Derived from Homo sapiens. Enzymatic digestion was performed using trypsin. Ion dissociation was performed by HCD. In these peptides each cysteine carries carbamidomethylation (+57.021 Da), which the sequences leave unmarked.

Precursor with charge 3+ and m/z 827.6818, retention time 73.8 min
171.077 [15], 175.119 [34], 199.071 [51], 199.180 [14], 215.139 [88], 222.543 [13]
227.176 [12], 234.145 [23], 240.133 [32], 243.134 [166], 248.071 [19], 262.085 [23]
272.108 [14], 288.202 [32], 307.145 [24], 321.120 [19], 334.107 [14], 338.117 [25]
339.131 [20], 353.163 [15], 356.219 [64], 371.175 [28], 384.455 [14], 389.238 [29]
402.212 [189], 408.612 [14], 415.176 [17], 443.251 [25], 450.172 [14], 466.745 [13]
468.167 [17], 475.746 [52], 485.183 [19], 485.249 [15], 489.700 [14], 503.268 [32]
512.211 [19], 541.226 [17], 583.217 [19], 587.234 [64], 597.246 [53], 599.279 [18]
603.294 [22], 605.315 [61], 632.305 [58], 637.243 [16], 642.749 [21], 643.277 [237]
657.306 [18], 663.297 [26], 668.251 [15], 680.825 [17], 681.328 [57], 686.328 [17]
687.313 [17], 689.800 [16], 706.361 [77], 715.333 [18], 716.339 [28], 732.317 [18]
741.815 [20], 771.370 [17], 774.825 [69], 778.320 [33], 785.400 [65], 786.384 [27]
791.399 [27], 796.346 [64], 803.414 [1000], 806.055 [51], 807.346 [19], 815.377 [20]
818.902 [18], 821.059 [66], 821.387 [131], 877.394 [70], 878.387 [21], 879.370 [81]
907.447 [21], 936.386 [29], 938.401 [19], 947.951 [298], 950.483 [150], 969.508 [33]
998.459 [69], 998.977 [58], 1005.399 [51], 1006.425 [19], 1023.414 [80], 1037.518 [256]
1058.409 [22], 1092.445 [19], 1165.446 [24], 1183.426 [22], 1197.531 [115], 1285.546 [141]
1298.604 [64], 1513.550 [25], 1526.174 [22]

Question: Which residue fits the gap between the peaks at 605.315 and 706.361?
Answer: The interval measures 101.046 and matches threonine (T), residue mass 101.048.

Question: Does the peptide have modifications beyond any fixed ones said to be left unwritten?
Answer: Yes, the peptide carries oxidation on M6.

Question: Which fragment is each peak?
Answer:
215.139,a2
243.134,b2
248.071,internal SC
262.085,internal CT
334.107,internal M(+15.99)EG
356.219,b3
389.238,y3
402.212,y7^2
443.251,b4
466.745,y8-H2O^2
475.746,y8^2
599.279,y10^2
605.315,y5
657.306,internal PTSELE
706.361,y6
732.317,b6-H2O
785.400,y7-H2O
786.384,y7-NH3
803.414,y7
879.370,b7
936.386,b8
950.483,y8
1005.399,b9-H2O
1023.414,b9
1037.518,y9
1165.446,b10-H2O
1298.604,y11
1513.550,b13-H2O

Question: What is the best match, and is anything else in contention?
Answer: LELSCM(+15.99)EGSCTCSFPTSELEK
Probability correct: 99%

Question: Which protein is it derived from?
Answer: E3 ubiquitin-protein ligase RNF216 (RNF216, Q9NWF9), residues 555 to 575.

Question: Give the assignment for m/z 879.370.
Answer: m/z: 879.370 | Ion: b7 | Description: the first 7 residues (LELSCME), charge 1+